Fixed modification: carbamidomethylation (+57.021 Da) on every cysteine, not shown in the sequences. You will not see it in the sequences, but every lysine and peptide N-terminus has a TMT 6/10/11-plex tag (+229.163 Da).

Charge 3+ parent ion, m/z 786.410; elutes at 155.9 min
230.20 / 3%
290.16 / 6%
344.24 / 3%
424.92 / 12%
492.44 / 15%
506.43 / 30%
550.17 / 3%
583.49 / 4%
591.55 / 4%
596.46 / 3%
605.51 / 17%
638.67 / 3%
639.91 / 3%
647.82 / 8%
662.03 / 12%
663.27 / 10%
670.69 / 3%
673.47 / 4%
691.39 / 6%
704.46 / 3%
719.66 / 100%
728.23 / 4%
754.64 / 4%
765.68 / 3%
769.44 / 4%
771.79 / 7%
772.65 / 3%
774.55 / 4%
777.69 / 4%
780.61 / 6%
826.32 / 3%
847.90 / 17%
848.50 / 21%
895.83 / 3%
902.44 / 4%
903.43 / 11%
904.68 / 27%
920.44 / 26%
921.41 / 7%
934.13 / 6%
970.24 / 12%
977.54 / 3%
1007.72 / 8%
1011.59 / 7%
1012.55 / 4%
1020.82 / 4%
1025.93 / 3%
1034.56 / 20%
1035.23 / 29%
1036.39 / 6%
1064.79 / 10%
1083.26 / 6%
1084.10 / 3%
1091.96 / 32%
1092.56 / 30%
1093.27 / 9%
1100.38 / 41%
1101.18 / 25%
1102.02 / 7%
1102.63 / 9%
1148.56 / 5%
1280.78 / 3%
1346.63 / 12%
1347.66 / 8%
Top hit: NFKYPTIDQELMEDR, confident, 99%
Calculated mass: 2356.2139 Da; Bonds covered: 12 of 14; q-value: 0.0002; Protein: All-trans-retinol dehydrogenase [NAD(+)] ADH4 (Adh4, Q64563)
Assignments: b_8++ 719.66, b_14++ 1091.96, b_4++ 506.43, b_11++ 904.68, y_7 920.44, b_3 848.50, b_13++ 1034.56, b_10++ 847.90, b_6++ 605.51, y_11 1346.63, b_7++ 662.03, b_12++ 970.24, b_3++ 424.92, y_7-NH3 903.43, y_5 663.27, y_14++ 1007.72, y_11 M+1 1347.66, y_7 M+1 921.41, b_4 1011.59, y_13++ 934.13, y_2 290.16, y_9 1148.56, b_4 M+1 1012.55, b_1 344.24, y_4 550.17

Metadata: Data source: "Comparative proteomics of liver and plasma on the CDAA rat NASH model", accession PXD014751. Taxonomy: Rattus norvegicus. The sample was digested using trypsin. Tandem mass spectra were obtained on Orbitrap Fusion Lumos by means of CID fragmentation. Fragment m/z values are accurate only to about 0.5.